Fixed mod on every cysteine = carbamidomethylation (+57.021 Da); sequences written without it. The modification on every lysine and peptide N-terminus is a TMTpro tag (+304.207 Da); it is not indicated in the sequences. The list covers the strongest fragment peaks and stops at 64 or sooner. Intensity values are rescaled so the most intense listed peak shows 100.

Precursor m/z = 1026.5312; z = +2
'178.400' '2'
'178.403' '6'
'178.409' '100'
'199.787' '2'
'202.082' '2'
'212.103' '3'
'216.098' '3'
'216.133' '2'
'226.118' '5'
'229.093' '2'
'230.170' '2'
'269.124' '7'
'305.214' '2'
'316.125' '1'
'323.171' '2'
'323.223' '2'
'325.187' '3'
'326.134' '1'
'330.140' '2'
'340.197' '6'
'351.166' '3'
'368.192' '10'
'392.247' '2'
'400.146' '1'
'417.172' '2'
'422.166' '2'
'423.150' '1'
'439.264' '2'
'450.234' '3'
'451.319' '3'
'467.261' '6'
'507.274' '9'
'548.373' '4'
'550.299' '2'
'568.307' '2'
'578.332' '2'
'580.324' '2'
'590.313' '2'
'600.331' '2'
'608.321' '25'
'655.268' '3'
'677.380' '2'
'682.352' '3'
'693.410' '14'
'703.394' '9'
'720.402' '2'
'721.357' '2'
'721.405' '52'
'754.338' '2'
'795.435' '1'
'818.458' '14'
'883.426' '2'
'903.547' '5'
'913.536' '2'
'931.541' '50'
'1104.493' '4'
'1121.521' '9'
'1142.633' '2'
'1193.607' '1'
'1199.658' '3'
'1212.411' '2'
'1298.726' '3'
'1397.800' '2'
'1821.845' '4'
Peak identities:
* 326.134 = y3
* 655.268 = y6
* 754.338 = y7
* 1121.521 = y11
* 392.247 = b1
* 507.274 = b2
* 608.321 = b3
* 721.405 = b4
* 818.458 = b5
* 931.541 = b6
* 1142.633 = b8
* 1199.658 = b9
* 1298.726 = b10
* 1397.800 = b11
* 422.166 = y4-H2O
* 423.150 = y4-NH3
* 1104.493 = y11-NH3
* 590.313 = b3-H2O
* 703.394 = b4-H2O
* 913.536 = b6-H2O
* 580.324 = a3
* 693.410 = a4
* 903.547 = a6
* 202.082 = internal-NS
* 212.103 = internal-PN
* 216.098 = internal-TN
* 229.093 = internal-NN
* 269.124 = internal-PNG
* 316.125 = internal-NNS
* 325.187 = internal-IPN
* 330.140 = internal-TNN
* 368.192 = internal-PNGV
* 417.172 = internal-TNNS
* 467.261 = internal-PNGVV
* 568.307 = internal-PNGVVT
* 578.332 = internal-PIPNGV
* 305.214 = whole tag
Interpretation: SDTIPIPNGVVTNNSGY
Estimated probability: 0.99
Calculated mass: 2051.0496 Da
Bond coverage: 11 of 16
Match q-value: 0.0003
Protein match: FMR1-interacting protein NUFIP2 (NUFIP2, Q7Z417)
Residues: 181-197
Specificity: one end was not made by the enzyme
Order taken from the database: P7-N8, T12-N14, S15-Y17

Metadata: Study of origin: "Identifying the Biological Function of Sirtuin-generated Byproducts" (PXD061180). Sample from Homo sapiens. The sample: strain: HCT116; material: cell lysate; extract: soluble fraction after 48-58 °C heat gradient; multiplexed treatments: water control, O-acetyl-ADP-ribose, ADP-ribose, nicotinamide, NAD, AMP (1 mM each). The digesting enzyme was trypsin. Acquisition: HCD on Orbitrap Fusion Lumos.